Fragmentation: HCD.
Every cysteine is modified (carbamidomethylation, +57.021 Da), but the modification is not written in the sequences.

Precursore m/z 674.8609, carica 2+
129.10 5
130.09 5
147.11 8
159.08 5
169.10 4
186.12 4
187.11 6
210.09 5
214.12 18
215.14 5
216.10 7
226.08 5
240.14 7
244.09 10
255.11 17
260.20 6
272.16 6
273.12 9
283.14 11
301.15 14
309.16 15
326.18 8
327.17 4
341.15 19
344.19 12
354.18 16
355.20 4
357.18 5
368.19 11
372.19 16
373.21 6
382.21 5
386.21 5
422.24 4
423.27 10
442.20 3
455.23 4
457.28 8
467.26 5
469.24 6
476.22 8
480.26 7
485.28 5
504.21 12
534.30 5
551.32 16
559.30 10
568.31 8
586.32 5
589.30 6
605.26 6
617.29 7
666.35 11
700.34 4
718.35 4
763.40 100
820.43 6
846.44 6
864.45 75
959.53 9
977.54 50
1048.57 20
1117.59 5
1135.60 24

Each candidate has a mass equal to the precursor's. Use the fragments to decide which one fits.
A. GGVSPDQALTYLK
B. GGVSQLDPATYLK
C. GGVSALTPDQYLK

C fits best. b and y ion matches: 8 for A, 8 for B and 17 for C.

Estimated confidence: confident, 99%
Ion assignments: 129.10 (y1-18), 130.09 (y1-17), 147.11 (y1), 159.08 (int. SA), 169.10 (int. VS-18), 186.12 (a3), 187.11 (int. VS), 214.12 (b3), 215.14 (int. LT), 216.10 (int. DQ-28), 244.09 (int. DQ), 260.20 (y2), 272.16 (int. SAL), 283.14 (b4-18), 301.15 (b4), 341.15 (int. PDQ), 344.19 (a5), 354.18 (b5-18), 372.19 (b5), 382.21 (y6(2+)), 423.27 (y3), 442.20 (int. TPDQ), 457.28 (a6), 467.26 (b6-18), 480.26 (y8-18(2+)), 485.28 (b6), 504.21 (int. PDQY), 534.30 (y4-17), 551.32 (y4), 559.30 (y10-18(2+)), 568.31 (y10(2+)), 586.32 (b7), 617.29 (int. PDQYL), 666.35 (y5), 763.40 (y6), 846.44 (y7-18), 864.45 (y7), 959.53 (y8-18), 977.54 (y8), 1048.57 (y9), 1117.59 (y10-18), 1135.60 (y10)